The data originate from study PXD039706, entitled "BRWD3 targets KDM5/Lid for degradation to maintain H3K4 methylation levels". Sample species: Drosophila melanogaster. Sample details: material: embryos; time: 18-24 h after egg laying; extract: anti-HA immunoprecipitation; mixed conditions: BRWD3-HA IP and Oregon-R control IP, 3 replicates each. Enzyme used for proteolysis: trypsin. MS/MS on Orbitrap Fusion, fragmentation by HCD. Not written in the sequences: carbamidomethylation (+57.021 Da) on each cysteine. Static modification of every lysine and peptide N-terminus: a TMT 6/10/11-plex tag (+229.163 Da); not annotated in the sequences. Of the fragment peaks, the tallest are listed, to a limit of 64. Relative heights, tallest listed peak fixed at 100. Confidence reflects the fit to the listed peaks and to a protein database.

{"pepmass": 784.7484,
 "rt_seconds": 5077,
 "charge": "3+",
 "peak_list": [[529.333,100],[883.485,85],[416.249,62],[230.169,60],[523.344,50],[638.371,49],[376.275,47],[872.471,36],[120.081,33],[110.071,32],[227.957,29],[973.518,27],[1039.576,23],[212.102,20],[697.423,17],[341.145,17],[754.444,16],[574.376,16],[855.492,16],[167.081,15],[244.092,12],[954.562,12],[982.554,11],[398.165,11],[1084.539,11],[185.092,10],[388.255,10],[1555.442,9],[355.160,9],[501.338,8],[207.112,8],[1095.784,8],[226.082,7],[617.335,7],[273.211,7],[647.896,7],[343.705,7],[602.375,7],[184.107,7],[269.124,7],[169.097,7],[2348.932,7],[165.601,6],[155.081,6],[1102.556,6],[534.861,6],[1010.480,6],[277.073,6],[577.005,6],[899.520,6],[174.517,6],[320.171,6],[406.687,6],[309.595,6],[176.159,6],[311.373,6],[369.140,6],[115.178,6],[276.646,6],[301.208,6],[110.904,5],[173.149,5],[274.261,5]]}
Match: WIPAGEVGPNETSFDFK [almost certain]
Modified residues: only the fixed ones
Calculated mass: 2351.2203 Da
Error: +1.3 ppm
Intensity explained: 73%
Bonds covered: 13 of 16
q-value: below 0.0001
Measured neutral mass: 2351.223 Da
Stretches of unproven order: P3-A4, P9-N10, S13-F14
Annotated peaks:
- 120.08: imm F
- 155.08: int GP
- 169.10: int PA
- 184.11: int PN-CO
- 212.10: int PN
- 226.08: int NE-H2O
- 230.17: cleaved tag
- 244.09: int NE
- 269.12: int GPN
- 341.15: int PNE
- 355.16: int PAGE
- 376.28: y(1)
- 388.26: a(1)
- 398.17: int GPNE
- 416.25: b(1)
- 501.34: a(2)
- 523.34: y(2)
- 529.33: b(2)
- 638.37: y(3)
- 697.42: b(4)
- 754.44: b(5)
- 855.49: a(6)
- 872.47: y(5)
- 883.49: b(6)
- 954.56: a(7)
- 973.52: y(6)
- 982.55: b(7)
- 1039.58: b(8)
- 1102.56: y(7)